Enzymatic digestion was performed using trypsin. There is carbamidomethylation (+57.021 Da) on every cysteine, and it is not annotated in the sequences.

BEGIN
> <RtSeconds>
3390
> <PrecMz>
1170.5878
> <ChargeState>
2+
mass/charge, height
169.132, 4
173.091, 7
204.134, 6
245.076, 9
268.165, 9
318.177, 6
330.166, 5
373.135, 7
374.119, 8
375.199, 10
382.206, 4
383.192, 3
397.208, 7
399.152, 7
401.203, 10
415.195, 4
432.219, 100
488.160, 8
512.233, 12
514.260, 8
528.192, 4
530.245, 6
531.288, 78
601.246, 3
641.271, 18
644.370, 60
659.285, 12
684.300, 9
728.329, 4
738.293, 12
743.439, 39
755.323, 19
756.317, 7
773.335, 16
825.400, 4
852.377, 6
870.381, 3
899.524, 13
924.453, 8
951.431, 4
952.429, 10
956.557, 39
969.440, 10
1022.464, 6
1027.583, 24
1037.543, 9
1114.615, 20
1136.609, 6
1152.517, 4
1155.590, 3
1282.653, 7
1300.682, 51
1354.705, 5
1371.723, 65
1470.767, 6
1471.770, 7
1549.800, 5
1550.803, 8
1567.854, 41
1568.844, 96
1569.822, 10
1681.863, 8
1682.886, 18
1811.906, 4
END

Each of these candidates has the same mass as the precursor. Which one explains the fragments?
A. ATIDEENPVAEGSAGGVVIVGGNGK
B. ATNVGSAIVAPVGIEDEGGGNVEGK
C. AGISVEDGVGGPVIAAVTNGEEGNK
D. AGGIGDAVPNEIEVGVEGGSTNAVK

(A)
Matched b and y ions stand at 23 for A, 2 for B, 1 for C and 0 for D.

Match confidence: 99%
What each peak is:
ion	m/z
b2	173.091
y2	204.134
int DE	245.076
b3-18	268.165
y3	318.177
int TID	330.166
int EEN	373.135
int DEE	374.119
y4	375.199
int NPVA	382.206
b4-18	383.192
int PVAE	397.208
b4	401.203
y5-17	415.195
y5	432.219
int DEEN	488.160
b5-18	512.233
y6-17	514.260
b5	530.245
y6	531.288
b6-18	641.271
y7	644.370
b6	659.285
y8	743.439
b7-18	755.323
b7-17	756.317
b7	773.335
b8-18	852.377
b8	870.381
y10	899.524
b9-18	951.431
b9-17	952.429
y11	956.557
b9	969.440
b10-18	1022.464
y12	1027.583
y13	1114.615
b11-17	1152.517
y15-18	1282.653
y15	1300.682
y16-17	1354.705
y16	1371.723
y17	1470.767
y17+i	1471.770
y18-17	1550.803
y18	1567.854
y19	1681.863